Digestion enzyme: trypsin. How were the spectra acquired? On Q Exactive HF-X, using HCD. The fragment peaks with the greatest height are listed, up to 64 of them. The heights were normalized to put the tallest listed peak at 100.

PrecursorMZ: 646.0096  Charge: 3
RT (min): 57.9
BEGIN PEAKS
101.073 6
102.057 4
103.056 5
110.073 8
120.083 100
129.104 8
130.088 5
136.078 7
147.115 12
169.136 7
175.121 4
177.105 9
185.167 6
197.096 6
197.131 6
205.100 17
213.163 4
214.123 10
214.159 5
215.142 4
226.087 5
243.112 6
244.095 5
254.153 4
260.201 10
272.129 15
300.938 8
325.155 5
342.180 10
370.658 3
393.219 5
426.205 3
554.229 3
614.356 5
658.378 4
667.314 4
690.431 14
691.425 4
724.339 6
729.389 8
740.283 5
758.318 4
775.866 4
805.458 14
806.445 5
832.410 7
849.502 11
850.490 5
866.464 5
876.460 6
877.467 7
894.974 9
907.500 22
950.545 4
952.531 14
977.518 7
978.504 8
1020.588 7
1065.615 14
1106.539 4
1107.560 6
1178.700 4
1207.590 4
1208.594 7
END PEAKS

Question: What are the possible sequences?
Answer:
- FGTDAEHILFN(deam)GPYIIK, probability 99%

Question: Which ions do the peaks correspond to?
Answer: y1 +K = 147.115, y2 +I = 260.201, y6 = 690.431, y7 +N(deam) = 805.458, y8 +F = 952.531, y9 +L = 1065.615, y10 +I = 1178.700, y11++ +H = 658.378, y15++ = 866.464, y16++ +G = 894.974, b2 +FG = 205.100, b7 = 758.318, y1-H2O = 129.104, y1-NH3 = 130.088, b7-H2O++ = 370.658, a2 = 177.105, Imm-E = 102.057, Imm-H = 110.073, Imm-F = 120.083, Imm-Y = 136.078